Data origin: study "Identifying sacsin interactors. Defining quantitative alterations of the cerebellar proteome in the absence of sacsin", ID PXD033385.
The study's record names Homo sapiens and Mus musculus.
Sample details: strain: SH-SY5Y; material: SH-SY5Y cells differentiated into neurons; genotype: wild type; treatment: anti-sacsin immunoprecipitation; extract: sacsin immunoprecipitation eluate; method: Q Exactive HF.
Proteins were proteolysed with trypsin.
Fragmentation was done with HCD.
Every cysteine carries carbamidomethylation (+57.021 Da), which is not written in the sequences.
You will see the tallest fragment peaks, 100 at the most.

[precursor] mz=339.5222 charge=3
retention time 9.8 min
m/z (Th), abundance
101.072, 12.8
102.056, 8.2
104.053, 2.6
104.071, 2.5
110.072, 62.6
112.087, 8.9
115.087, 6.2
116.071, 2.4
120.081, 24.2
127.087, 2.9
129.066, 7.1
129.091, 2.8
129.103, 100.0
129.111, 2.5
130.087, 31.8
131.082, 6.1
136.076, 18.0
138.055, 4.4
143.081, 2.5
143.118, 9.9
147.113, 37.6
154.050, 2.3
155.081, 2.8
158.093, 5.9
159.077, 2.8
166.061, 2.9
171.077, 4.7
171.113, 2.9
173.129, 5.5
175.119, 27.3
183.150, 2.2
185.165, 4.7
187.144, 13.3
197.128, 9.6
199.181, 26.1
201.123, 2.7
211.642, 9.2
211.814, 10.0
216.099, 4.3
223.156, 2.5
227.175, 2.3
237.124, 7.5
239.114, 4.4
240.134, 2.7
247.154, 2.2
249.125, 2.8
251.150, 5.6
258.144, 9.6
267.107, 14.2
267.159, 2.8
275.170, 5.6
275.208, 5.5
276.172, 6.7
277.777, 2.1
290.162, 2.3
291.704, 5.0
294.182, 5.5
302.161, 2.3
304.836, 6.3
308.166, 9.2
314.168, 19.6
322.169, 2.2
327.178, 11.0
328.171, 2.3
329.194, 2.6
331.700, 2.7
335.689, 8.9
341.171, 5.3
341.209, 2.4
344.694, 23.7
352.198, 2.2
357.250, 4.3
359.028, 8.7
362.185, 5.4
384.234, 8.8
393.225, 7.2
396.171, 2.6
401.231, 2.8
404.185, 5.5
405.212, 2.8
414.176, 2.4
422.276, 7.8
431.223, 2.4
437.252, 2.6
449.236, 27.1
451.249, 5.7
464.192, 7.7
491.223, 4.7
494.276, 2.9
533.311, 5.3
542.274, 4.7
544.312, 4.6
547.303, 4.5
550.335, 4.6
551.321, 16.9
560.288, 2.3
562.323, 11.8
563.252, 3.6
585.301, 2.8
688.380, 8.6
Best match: NTIHEFKK - 80%; else NTLHEFKK - 20%
Precursor neutral mass: 1015.545 Da
Explained peaks (first sequence):
* 147.113 = y1
* 275.208 = y2
* 422.276 = y3
* 211.642 = y3 2+
* 551.321 = y4
* 688.380 = y5
* 344.694 = y5 2+
* 401.231 = y6 2+
* 216.099 = b2
* 129.103 = y1-H2O
* 130.087 = y1-NH3
* 533.311 = y4-H2O
* 267.159 = y4-H2O 2+
* 335.689 = y5-H2O 2+
* 352.198 = int. TIH
* 396.171 = int. HEF-H2O
* 405.212 = int. EFK
* 414.176 = int. HEF
* 542.274 = int. HEFK
* 102.056 = imm E
* 110.072 = imm H
* 120.081 = imm F